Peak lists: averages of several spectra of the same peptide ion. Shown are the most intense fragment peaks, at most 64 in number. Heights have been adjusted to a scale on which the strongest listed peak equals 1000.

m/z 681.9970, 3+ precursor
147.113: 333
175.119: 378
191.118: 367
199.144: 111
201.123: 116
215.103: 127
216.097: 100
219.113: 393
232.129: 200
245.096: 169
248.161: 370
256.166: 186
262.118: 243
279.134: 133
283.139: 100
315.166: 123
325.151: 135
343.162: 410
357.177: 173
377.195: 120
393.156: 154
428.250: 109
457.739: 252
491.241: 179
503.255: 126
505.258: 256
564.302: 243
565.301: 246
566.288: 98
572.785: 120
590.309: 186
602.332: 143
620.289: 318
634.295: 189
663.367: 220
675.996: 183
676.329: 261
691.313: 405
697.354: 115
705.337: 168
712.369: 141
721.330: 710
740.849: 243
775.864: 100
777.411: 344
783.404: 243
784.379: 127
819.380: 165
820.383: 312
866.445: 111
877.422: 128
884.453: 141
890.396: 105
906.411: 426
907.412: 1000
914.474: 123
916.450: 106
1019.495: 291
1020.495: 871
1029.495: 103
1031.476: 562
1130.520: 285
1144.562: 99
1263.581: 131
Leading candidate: DGKPVAELENNGVTN(+0.98)GAAMR
Probability: 0.90
Alternative assignments: none
Chemical formula: C83H138N26O32S | Calculated mass: 2042.9691 Da | Intensity explained: 19% | Backbone bonds with an ion: 8 of 19 | Taxon: Escherichia coli
Assigned peaks:
175.119	y1
283.139	b3-H2O
377.195	y3
505.258	y5
620.289	y6
675.996	prec-H2O^3
676.329	prec-NH3^3
697.354	b7
721.330	y7
820.383	y8
877.422	y9

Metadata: Material from Escherichia coli was analysed. Which fragmentation method? HCD.